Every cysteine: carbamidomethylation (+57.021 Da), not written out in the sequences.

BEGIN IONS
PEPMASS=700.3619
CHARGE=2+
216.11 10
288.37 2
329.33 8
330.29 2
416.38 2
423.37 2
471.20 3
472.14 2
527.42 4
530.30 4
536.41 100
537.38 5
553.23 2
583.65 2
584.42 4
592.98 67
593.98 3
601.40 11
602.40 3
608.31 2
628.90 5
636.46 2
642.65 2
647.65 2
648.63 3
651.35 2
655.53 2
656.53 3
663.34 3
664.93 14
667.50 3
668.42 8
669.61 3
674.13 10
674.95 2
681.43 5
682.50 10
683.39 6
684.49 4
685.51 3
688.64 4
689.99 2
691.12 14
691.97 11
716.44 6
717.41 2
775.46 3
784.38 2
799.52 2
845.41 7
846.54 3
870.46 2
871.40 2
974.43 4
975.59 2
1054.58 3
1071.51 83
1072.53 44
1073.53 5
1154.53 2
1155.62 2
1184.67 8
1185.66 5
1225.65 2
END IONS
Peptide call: SQLPEEDANKLR [0.99]
Mods: none; Calculated monoisotopic mass: 1398.7103 Da; Matched intensity: 72%; Cleavages seen: 8 of 11; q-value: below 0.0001; Stretches of unproven order: S1-Q2, N9-L11
Fragment annotation: y_4 530.30; y_5 601.40; y_6 716.44; y_7 845.41; y_7 2+ 423.37; y_8 974.43; y_9 1071.51; y_9 2+ 536.41; y_10 1184.67; y_10 2+ 592.98; b_2 216.11; b_3 329.33; b_11 1225.65; y_5-NH3 584.42; y_9-NH3 1054.58; parent-H2O 2+ 691.12; y_5 13C 602.40; y_6 13C 717.41; y_7 13C 846.54; y_8 13C 975.59; y_9 13C 1072.53; y_10 13C 1185.66

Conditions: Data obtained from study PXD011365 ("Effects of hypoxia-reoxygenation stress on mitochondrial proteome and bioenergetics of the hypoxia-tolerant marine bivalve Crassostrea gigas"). Sample organism: Magallana gigas. Conditions of this sample: material: gill mitochondria; extract: phosphoprotein-enriched mitochondrial proteins. Cleavage enzyme: trypsin. The fragment scans are low resolution (about ±0.5 m/z).